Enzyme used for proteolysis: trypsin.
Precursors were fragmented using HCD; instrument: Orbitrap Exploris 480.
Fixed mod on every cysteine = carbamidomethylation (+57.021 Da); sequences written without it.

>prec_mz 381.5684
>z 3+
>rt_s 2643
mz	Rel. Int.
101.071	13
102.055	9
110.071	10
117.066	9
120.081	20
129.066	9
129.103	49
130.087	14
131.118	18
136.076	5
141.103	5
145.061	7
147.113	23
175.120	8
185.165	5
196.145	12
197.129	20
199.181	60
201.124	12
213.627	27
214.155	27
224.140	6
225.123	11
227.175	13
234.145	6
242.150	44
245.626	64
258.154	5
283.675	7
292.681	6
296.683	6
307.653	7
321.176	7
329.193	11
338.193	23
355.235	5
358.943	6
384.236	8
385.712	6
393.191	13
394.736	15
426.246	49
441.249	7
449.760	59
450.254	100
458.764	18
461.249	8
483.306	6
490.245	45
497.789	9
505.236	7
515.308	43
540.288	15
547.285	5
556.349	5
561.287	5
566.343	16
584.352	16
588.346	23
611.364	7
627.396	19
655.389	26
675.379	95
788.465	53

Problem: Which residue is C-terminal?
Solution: Lysine, written K.

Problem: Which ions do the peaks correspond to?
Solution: {"immonium Q": 101.07, "immonium E": 102.06, "int. SG-CO": 117.07, "y1-H2O": 129.10, "y1-NH3": 130.09, "int. SG": 145.06, "y1": 147.11, "a2": 199.18, "int. IS": 201.12, "int. LQ-CO": 214.16, "b2": 227.18, "int. LQ": 242.15, "y6++": 338.19, "b3": 355.24, "y7++": 394.74, "y8-H2O++": 449.76, "y8-NH3++": 450.25, "y8++": 458.76, "y9++": 515.31, "y5": 588.35, "y6": 675.38, "y7": 788.47}

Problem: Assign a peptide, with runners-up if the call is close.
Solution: ILQISGERVK
Estimated confidence: 99%
Not ruled out: none found
Probable co-eluting peptide: GGLRVTAPAM[Oxidation]R, charge 3, m/z 382.21; its peaks: y1 175.12, b4 384.24, y3 393.19, b5 483.31, y4 490.25, y5 561.29, b6 584.35, b7 655.39